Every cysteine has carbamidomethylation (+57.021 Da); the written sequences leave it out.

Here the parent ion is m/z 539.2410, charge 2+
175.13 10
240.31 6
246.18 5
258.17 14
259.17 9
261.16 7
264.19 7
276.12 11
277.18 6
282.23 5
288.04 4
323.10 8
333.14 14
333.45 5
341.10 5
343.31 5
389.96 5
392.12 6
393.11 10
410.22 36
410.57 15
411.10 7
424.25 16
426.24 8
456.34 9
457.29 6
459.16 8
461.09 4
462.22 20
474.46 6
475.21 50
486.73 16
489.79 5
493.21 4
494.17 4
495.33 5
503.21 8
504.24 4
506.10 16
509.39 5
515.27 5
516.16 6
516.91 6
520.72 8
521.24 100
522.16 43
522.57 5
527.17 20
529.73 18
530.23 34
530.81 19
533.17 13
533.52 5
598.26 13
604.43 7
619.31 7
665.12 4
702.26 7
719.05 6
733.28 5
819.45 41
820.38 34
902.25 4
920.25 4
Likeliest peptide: EQTDAAESAR, 0.99
Mods: none | Calculated mass: 1076.4734 Da | Share of listed intensity explained: 32% | Bond coverage: 8 of 9 | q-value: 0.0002 | From protein: Myosin motor domain-containing protein (AB1Y20_021352, A0AB34JKD2) | Measured neutral mass: 1076.467 Da | Residues whose order the peaks leave open: T3-D4
Fragment assignments:
175.13 10 y1
240.31 6 ?
246.18 5 y2
258.17 14 b2
259.17 9 ?
261.16 7 ?
264.19 7 ?
276.12 11 ?
277.18 6 ?
282.23 5 ?
288.04 4 ?
323.10 8 ?
333.14 14 y3
333.45 5 ?
341.10 5 b3-H2O
343.31 5 ?
389.96 5 ?
392.12 6 ?
393.11 10 ?
410.22 36 ?
410.57 15 ?
411.10 7 ?
424.25 16 ?
426.24 8 ?
456.34 9 ?
457.29 6 ?
459.16 8 ?
461.09 4 ?
462.22 20 y4
474.46 6 ?
475.21 50 y9++
486.73 16 ?
489.79 5 ?
493.21 4 ?
494.17 4 ?
495.33 5 ?
503.21 8 ?
504.24 4 ?
506.10 16 ?
509.39 5 ?
515.27 5 y5-H2O
516.16 6 y5-NH3
516.91 6 ?
520.72 8 ?
521.24 100 ?
522.16 43 ?
522.57 5 ?
527.17 20 b5-H2O
529.73 18 ?
530.23 34 prec-H2O++
530.81 19 ?
533.17 13 y5
533.52 5 ?
598.26 13 b6-H2O
604.43 7 y6
619.31 7 ?
665.12 4 ?
702.26 7 y7-NH3
719.05 6 ?
733.28 5 ?
819.45 41 ?
820.38 34 y8
902.25 4 ?
920.25 4 ?

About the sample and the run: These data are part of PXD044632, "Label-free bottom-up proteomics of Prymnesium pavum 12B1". Species sampled: Prymnesium parvum. Proteolytic enzyme: trypsin. The instrument in this experiment was Orbitrap Fusion; ions were fragmented by CID. Expect fragment mass errors of up to 0.5 m/z.